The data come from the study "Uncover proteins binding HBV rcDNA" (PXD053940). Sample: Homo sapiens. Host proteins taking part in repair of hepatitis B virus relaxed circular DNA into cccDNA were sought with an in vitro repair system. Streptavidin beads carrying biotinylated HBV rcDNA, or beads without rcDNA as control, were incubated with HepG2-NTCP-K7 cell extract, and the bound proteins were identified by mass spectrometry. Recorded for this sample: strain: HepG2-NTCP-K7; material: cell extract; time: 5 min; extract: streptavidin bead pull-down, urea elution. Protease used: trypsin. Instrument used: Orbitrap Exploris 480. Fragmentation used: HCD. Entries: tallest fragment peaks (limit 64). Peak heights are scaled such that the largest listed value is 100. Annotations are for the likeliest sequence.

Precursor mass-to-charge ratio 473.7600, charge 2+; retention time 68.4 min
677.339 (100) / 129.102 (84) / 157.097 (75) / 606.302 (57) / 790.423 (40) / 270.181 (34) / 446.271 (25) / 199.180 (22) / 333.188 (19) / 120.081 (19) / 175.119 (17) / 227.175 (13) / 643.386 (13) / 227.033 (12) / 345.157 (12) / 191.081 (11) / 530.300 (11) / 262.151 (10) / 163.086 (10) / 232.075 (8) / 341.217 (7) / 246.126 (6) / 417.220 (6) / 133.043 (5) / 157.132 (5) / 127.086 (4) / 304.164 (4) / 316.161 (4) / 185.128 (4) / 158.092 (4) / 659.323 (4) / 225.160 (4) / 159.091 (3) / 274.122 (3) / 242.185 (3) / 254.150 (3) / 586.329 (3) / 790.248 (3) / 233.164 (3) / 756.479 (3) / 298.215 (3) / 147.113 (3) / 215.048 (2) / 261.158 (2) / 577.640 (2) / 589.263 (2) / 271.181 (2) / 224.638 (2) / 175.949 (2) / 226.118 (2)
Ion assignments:
y6 677.339
a1 129.102
b1 157.097
y5 606.302
y7 790.423
b2 270.181
y1 175.119
b3 341.217
internal-IC[Carbamidomethyl]-28 246.126
immonium C(cam) 133.043
internal-LA-28 157.132
internal-LA 185.128
y1-17 158.092
y6-18 659.323
internal-IC[Carbamidomethyl] 274.122
a2 242.185
Top candidate: [Carbamyl]-ILATGIC[Carbamidomethyl]R
Estimated confidence: 85%
PTMs: carbamylation on the N-terminus and carbamidomethylation on C7
Molecular formula: C39H71N13O12S
Theoretical neutral mass: 945.5066 Da
Precursor mass error: -1.2 ppm
Matched intensity: 65%
Bonds covered: 4 of 7
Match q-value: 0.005
Protein's organism: Homo sapiens